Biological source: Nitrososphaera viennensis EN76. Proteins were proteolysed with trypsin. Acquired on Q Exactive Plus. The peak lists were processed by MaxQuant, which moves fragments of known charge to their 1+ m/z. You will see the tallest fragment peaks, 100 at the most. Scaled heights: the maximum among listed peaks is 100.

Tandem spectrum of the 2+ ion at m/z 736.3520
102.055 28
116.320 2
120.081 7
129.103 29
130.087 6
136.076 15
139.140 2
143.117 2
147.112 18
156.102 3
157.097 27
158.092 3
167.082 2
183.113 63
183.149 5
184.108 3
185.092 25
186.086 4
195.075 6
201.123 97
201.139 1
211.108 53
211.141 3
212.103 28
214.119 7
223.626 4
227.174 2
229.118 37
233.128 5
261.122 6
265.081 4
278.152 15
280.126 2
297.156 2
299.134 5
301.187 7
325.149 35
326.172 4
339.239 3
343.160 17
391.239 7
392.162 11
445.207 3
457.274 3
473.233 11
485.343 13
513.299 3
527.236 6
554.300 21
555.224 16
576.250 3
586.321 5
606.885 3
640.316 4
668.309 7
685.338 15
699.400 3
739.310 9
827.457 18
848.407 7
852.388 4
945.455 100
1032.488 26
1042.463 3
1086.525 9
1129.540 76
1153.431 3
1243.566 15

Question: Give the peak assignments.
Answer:
y1	147.112
y2	278.152
y3	391.239
y4	554.300
y5	685.338
y6	848.407
y7	945.455
y7^2+	473.233
y8	1032.488
y9	1129.540
y10	1243.566
b2	229.118
b3	343.160
y1-18	129.103
y1-17	130.087
y2-17	261.122
y5-17	668.309
b2-18	211.108
b3-18	325.149
a1	102.055
a2	201.123
int. PS-28	157.097
int. PS-18	167.082
int. NP-28	184.108
int. PS	185.092
int. NP	212.103
int. VN	214.119
int. NPS	299.134
int. PYM	392.162
int. PSPY	445.207
int. PYMY	555.224
int. PSPYM	576.250
int. PSPYMY	739.310
Y immonium	136.076

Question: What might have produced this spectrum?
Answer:
#1 EVNPSPYMYLMK (prob. 99%)

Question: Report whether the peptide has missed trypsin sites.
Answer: There are none.

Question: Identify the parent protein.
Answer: anthranilate synthase (trpE, A0A060HGE2), residues 240 to 251.

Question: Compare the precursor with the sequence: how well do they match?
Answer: The deviation from the calculated m/z of 736.3516 is +0.5 ppm.